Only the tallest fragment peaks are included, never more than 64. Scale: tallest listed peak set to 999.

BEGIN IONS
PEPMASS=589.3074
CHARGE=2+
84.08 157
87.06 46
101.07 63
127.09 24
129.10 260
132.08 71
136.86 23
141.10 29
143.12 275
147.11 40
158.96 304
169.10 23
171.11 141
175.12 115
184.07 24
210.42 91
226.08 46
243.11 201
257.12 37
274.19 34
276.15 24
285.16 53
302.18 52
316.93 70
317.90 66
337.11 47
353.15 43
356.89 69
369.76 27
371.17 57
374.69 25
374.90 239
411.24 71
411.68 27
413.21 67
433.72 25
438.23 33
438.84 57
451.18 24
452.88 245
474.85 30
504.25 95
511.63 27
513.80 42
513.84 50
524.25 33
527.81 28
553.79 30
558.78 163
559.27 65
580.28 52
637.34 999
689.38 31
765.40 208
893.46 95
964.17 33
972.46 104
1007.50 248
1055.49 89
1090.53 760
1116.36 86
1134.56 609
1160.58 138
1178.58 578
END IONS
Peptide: AVNQQPEHVR
Conf.: secure
Runners-up: none
PTMs: none | Precursor error: +0.2 ppm | Matched intensity: 34% | Backbone bonds with an ion: 8 of 9 | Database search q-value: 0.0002 | From protein: Threonine--tRNA ligase (thrS, A0A060HL75) | Protein positions: 208-217
Peaks accounted for: 637.34 = y5, 143.12 = a2, 1007.50 = y8, 765.40 = y6, 171.11 = b2, 175.12 = y1, 504.25 = y8²⁺, 893.46 = y7, 411.24 = y3, 413.21 = b4, 101.07 = Imm-Q, 371.17 = NQQ internal, 285.16 = b3, 87.06 = Imm-N, 274.19 = y2, 524.25 = b5-NH3, 438.23 = y7-H2O²⁺, 553.79 = y9²⁺, 374.69 = y6-NH3²⁺

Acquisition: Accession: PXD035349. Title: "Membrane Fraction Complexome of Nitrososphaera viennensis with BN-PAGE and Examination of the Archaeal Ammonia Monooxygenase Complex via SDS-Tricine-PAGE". Sample species: Nitrososphaera viennensis EN76. Sample conditions: strain: EN76; material: membrane fraction; medium: freshwater medium with ammonium chloride and pyruvate; setting: continuous bioreactor culture; extract: n-dodecyl-beta-D-maltoside solubilised membrane proteins, gel bands. The protein sample was treated with trypsin for digestion. Measurements were performed with Q Exactive HF as the instrument. Fragments with a clear isotope pattern were recalculated as singly charged ions.